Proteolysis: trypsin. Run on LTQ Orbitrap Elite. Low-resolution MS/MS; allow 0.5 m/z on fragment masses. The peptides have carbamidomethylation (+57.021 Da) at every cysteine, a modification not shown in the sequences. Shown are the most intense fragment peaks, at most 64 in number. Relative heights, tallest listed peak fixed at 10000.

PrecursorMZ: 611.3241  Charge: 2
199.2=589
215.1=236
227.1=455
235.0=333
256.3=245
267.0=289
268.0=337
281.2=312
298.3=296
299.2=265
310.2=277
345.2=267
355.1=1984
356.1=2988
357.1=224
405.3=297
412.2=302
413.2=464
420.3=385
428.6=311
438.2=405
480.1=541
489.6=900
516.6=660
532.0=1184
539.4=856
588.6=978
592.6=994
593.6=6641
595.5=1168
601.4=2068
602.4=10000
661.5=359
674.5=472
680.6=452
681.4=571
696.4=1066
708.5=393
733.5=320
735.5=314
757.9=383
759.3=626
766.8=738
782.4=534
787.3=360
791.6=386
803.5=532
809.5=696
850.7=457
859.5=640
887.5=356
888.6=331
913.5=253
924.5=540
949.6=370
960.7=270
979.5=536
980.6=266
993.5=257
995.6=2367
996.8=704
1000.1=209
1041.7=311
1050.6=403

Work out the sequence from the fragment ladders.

Since the precursor at m/z 611.3241 has charge 2+, its neutral mass is 1220.634 Da.

The y ladder begins at 19.018 (water plus a proton) and is read from the C-terminus:
y ion 438.2: +419.2 = a gap, not read here
y ion 696.4: +258.2 = a gap consistent with E + E
y ion 809.5: +113.1 = L/I
y ion 924.5: +115.0 = D
y ion 995.6: +71.1 = A
The last y ion falls 226.0 short of MH+, which corresponds to a mass that would fit E + P, or L/I + L/I

Stepping through the b ions from the N-terminus, beginning from a proton (1.007):
b ion 298.3: +297.3 = a mass that would fit C(+57.02) + H
b ion 413.2: +114.9 = D
b ion 913.5: +500.3 = a gap, not read here
b ion 1041.7: +128.2 = K/Q
Last b -> MH+ - H2O (whole peptide): 161.9 = a gap, not read here

The complement of y 438.2 lies 129.1 from b 913.5: E

Putting the steps together: <gap 226.0>ADL<gap 258.2>E(K/Q)<gap 161.9>. This is not a full sequence. I and L are not distinguished.

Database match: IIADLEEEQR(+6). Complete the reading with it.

226.0 = II (calculated 226.168)
258.2 = EE (calculated 258.085)
161.9 = R(+6) (calculated 162.121)
Its calculated mass is 1220.634 Da, and the precursor gives 1220.634.

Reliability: 0.99
Ions assigned: a2 at 199.2, b3 at 298.3, b4 at 413.2, y3-H2O at 420.3, y3 at 438.2, p-H2O(2+) at 602.4, y5 at 696.4, y6 at 809.5, b8 at 913.5, y7 at 924.5, y8 at 995.6, y8 13C at 996.8, b9 at 1041.7